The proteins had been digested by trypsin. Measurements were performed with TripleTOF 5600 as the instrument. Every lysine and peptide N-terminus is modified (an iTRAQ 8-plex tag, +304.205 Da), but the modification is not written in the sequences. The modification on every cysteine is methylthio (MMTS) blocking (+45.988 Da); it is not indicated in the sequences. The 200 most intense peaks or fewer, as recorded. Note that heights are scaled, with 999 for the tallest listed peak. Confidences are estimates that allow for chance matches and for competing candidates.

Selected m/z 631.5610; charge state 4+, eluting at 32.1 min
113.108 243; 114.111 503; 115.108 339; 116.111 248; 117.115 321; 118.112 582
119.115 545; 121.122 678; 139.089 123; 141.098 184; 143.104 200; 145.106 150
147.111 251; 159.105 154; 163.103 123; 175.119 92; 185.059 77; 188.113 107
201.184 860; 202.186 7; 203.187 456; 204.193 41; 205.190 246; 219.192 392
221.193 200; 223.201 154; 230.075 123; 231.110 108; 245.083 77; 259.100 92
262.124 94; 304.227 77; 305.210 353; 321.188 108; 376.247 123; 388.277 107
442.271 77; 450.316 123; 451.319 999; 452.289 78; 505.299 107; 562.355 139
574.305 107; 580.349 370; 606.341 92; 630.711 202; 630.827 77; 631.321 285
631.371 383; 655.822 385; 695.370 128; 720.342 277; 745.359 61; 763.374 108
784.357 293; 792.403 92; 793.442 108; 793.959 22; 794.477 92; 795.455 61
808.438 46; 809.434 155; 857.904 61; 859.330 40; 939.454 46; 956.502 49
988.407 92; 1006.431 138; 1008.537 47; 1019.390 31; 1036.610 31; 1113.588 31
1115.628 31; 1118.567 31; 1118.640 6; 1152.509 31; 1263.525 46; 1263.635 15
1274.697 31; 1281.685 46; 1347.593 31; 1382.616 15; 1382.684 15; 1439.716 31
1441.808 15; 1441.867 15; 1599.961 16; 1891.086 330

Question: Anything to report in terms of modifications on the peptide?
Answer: No modifications to list.

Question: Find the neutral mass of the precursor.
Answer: First m/z − 1.00728, then × 4: 2522.215 Da.

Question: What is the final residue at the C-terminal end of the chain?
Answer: K (lysine).

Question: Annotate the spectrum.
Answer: 113.108: reporter | 114.111: reporter | 115.108: reporter | 116.111: reporter | 117.115: reporter | 118.112: reporter | 119.115: reporter | 121.122: reporter | 451.319: y1 | 452.289: b1 | 562.355: y2-H2O | 580.349: b2 | 655.822: b8++ | 720.342: b9++ | 792.403: y4-NH3 | 809.434: y4 | 857.904: b11++ | 956.502: y5

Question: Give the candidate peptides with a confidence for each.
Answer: FQNDRTEDEQFNDEK
Estimated probability: 0.98